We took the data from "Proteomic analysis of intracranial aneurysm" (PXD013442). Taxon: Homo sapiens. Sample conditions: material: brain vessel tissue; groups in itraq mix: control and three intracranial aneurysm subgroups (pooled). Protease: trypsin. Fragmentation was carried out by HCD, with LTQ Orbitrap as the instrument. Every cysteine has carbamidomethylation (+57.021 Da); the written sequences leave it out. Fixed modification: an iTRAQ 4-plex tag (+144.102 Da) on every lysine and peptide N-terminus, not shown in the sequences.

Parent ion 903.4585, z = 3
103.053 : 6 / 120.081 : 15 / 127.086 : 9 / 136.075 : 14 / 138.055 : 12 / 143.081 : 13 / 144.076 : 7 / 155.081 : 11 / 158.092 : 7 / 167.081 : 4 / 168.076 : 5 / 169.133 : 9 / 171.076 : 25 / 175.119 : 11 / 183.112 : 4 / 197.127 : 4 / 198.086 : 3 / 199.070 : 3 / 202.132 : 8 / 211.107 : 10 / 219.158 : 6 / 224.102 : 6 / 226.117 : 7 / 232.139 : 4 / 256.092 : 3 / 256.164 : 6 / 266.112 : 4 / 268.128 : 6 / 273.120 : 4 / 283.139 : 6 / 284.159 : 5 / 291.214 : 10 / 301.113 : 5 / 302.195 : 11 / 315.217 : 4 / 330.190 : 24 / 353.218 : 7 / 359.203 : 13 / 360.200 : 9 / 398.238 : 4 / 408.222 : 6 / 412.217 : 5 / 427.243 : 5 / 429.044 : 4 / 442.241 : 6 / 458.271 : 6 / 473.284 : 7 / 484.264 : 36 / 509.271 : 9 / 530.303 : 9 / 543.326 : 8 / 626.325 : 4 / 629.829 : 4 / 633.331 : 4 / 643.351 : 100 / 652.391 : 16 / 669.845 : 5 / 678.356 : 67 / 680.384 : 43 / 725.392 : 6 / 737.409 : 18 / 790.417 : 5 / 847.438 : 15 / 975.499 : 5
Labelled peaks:
ion	m/z
Imm-F	120.081
internal PG-CO	127.086
Imm-Y	136.075
internal P[+15.9949]G-CO	143.081
internal PG	155.081
y(1)-NH3	158.092
internal PV-CO	169.133
internal P[+15.9949]G	171.076
y(1)	175.119
internal PP[+15.9949]-CO	183.112
internal PV	197.127
b(1)	202.132
internal PP[+15.9949]	211.107
internal QP	226.117
y(2)	232.139
internal GPP[+15.9949]	268.128
internal QPG	283.139
internal P[+15.9949]GL	284.159
a(2)	302.195
b(2)	330.190
y(3)	360.200
internal PGPVG	408.222
internal P[+15.9949]GLQ	412.217
b(3)	427.243
y(4)	473.284
b(4)	484.264
internal PP[+15.9949]GLQ	509.271
y(5)	530.303
y(6)-NH3	626.325
y(12)^2	629.829
y(6)	643.351
a(6)	652.391
y(13)-NH3^2	669.845
y(13)^2	678.356
b(6)	680.384
b(7)	737.409
y(7)	790.417
y(8)	847.438
y(9)	975.499
Suggested sequence: GQPGPVGPQGYNGPP[+15.9949]GLQGFP[+15.9949]GLQGR
Confidence: 0.70
Other candidates: another sequence or form, probability 0.30
Neutral mass: 2707.354 Da